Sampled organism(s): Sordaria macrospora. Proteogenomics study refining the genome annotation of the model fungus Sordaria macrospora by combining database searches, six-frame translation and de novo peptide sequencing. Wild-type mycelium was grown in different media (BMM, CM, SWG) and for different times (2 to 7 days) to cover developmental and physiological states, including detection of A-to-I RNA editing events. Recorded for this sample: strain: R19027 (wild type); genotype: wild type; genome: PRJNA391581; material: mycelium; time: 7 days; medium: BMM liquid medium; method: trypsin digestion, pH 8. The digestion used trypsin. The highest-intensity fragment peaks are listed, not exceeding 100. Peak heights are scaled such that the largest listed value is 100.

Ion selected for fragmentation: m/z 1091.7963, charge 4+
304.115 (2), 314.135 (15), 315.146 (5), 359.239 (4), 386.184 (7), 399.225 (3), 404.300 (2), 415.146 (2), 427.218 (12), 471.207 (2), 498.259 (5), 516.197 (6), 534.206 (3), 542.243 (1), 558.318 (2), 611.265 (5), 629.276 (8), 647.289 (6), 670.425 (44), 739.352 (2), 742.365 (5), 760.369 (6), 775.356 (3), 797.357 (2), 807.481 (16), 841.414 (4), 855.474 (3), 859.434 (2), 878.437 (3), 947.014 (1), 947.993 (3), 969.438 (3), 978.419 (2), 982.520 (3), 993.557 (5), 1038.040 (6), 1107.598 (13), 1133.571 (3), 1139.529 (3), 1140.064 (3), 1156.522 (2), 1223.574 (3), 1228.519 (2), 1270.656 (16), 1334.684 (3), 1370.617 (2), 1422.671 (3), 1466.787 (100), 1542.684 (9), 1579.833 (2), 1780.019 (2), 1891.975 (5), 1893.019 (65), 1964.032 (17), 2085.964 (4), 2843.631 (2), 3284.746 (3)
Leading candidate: SDTETILVATSDHETGGLSTAWQAPSELPVYNWHPTILAR - 90%
PTMs: none
Formula: C194H295N51O64
Theoretical neutral mass: 4363.1397 Da
Precursor error: +3.8 ppm
Bond coverage: 15 of 39
Organism: Sordaria macrospora
Neutral mass: 4363.156 Da
Marked peaks:
304.115: b3
314.135: int(PSE)
315.146: int(WQ)
359.239: y3
386.184: int(AWQ)
415.146: b4-H2O
427.218: int(PSEL)
516.197: b5-H2O
534.206: b5
629.276: b6-H2O
647.289: b6
670.425: y6
742.365: b7-H2O
760.369: b7
807.481: y7
841.414: b8-H2O
859.434: b8
947.014: y16++
982.520: y17++
993.557: y8
1038.040: y18-NH3++
1107.598: y9
1270.656: y10
1370.617: b13
1466.787: y12
1893.019: y16
1964.032: y17